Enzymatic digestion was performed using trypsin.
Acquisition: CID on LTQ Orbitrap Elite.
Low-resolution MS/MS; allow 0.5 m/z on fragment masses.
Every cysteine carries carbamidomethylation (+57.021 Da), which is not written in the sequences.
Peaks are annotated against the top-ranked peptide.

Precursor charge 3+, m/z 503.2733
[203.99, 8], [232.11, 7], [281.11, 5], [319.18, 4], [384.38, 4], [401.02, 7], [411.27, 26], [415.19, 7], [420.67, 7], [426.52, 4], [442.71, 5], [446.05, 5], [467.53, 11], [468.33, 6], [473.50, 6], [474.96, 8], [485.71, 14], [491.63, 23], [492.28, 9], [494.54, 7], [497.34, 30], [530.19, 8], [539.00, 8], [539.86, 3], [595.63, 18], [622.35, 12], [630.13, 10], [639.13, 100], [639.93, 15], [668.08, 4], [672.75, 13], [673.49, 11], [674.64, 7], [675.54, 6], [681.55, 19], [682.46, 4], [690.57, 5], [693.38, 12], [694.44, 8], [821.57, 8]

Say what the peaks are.
673.49 = y_6 | 474.96 = y_8^2 +KF | 539.00 = y_9^2 +Q | 595.63 = y_10^2 +I | 639.13 = y_11^2 +S | 232.11 = b_2 +CA | 319.18 = b_3 +S | 681.55 = b_12^2 | 203.99 = a_2 | 497.34 = prec-18^3

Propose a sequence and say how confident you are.
CASIQKFGERALK (prob. 0.99)

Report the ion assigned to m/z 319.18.
It is b_3 at m/z 319.18: the first 3 residues (CAS), charge 1+.